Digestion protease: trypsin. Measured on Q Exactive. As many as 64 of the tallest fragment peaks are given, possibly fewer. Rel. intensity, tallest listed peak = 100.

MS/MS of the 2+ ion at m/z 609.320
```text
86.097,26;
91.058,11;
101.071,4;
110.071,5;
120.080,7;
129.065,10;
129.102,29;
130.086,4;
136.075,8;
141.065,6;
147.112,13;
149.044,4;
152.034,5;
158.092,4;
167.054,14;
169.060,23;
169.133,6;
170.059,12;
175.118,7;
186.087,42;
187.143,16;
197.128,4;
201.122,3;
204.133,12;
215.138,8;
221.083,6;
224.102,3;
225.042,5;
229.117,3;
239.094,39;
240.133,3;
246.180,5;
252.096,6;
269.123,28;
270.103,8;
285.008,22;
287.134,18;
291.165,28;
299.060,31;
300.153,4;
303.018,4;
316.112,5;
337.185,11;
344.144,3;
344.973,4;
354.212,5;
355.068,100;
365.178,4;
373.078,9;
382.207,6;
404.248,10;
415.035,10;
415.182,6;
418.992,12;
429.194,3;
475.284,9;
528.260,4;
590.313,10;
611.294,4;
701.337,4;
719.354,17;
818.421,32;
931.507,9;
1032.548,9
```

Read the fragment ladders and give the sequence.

Charge 2+ and m/z 609.320 put the neutral mass of the precursor at 1216.625 Da.

y ladder as read from the C-terminus, with water plus a proton (19.018) as the base:
y1 147.112: +128.094 = K
y2 204.133: +57.021 = G
y3 291.165: +87.032 = S
y4 404.248: +113.083 = L/I
y5 475.284: +71.036 = A
y6 590.313: +115.029 = D
y7 719.354: +129.041 = E
y8 818.421: +99.067 = V
y9 931.507: +113.086 = L/I
y10 1032.548: +101.041 = T
Last y ion to whole peptide (MH+): 185.08 = a gap, perhaps A + N, or G + Q

b series from the N-terminal end, starting value H+ (1.007):
b2 186.087: +185.080 = a gap, perhaps A + N, or G + Q
b3 287.134: +101.047 = T

So far the sequence reads [gap 185.080]TLVEDALSGK, with masses in place of the unread parts. L = Leu or Ile.

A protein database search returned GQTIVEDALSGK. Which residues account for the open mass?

Gap 185.080 -> GQ (185.080)
Whole peptide: calculated 1216.630 Da, measured 1216.625.

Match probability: 0.99
Peaks accounted for:
  147.112 y1
  204.133 y2
  291.165 y3
  404.248 y4
  475.284 y5
  590.313 y6
  719.354 y7
  818.421 y8
  931.507 y9
  1032.548 y10
  186.087 b2
  287.134 b3
  129.102 y1-H2O
  130.086 y1-NH3
  701.337 y7-H2O
  169.060 b2-NH3
  269.123 b3-H2O
  270.103 b3-NH3
  382.207 b4-H2O
  158.092 a2
  187.143 internal TI-CO
  197.128 internal TI-H2O
  201.122 internal LS
  215.138 internal TI
  229.117 internal VE
  300.153 internal DAL
  316.112 internal EDA
  344.144 internal VED
  415.182 internal VEDA
  429.194 internal EDAL
  86.097 immonium L/I
  101.071 immonium Q